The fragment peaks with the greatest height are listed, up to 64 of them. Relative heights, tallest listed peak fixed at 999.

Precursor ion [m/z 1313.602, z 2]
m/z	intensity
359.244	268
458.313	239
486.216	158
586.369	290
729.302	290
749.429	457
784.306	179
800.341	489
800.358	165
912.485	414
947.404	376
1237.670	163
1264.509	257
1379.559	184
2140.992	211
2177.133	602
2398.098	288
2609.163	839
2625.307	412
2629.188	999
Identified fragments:
359.24 y3 +LAR
458.31 y4 +V
586.37 y5 +Q
749.43 y6 +Y
912.49 y7 +Y
2140.99 y18
2398.10 y21 +GAE
486.22 b5
729.30 b7 +EN
800.34 b8 +A
947.40 b9 +F
1264.51 b12 +TTD
1379.56 b13 +D
Peptide call: DLGAEENAFTTDDYTAYYQVLAR
Reliability: 0.99
Modifications: none | Calculated monoisotopic mass: 2625.1871 Da | Share of listed intensity explained: 54% | Cleavages seen: 12 of 22 | Measured neutral mass: 2625.189 Da | Order not fixed by the main ion series: D1-L2, G3-E5, E6-N7, T10-D12, Y14-A16, L21-R23

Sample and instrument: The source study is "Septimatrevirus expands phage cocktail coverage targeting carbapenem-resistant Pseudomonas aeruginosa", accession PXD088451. Protein digestion was performed with trypsin. Source instrument: timsTOF HT.